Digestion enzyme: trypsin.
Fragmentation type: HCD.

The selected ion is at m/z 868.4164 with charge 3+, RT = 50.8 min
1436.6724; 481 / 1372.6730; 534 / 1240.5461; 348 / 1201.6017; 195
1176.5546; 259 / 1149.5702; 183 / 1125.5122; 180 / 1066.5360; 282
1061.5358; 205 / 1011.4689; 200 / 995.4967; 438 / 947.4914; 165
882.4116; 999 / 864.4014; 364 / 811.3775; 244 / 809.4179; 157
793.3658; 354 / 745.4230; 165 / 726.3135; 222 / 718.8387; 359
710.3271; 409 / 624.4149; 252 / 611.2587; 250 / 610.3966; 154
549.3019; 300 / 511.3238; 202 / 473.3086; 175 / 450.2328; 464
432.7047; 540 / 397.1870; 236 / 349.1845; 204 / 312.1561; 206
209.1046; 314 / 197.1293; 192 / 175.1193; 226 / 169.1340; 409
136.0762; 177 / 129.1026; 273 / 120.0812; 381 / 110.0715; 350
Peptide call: AHTDWVTAIATPVDNSDM[Oxidation]IVTSSR [very high, 99%]
Modified residues: oxidation on M18
Formula: C110H175N31O40S
Calculated monoisotopic mass: 2602.2333 Da
Precursor error: -2.3 ppm
Intensity explained: 80%
Bond coverage: 16 of 23
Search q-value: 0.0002
Neutral mass: 2602.227 Da
Order not shown by the fragments: A1-H2, T3-W5, P12-V13, S16-D17, M18-I19
Assigned peaks:
- 110.0715: Imm-H
- 169.1340: internal PV-CO
- 175.1193: y1
- 197.1293: internal PV
- 209.1046: b2
- 312.1561: internal PVD
- 349.1845: y3
- 397.1870: b7-H2O^2
- 432.7047: b8-H2O^2
- 450.2328: y4
- 549.3019: y5
- 611.2587: b5
- 710.3271: b6
- 718.8387: y13^2
- 745.4230: y7-CH4SO
- 793.3658: b7-H2O
- 809.4179: y7
- 811.3775: b7
- 864.4014: b8-H2O
- 882.4116: b8
- 995.4967: b9
- 1011.4689: y9
- 1066.5360: b10
- 1125.5122: y10
- 1149.5702: b11-H2O
- 1176.5546: y11-CH4SO
- 1240.5461: y11
- 1372.6730: y13-CH4SO
- 1436.6724: y13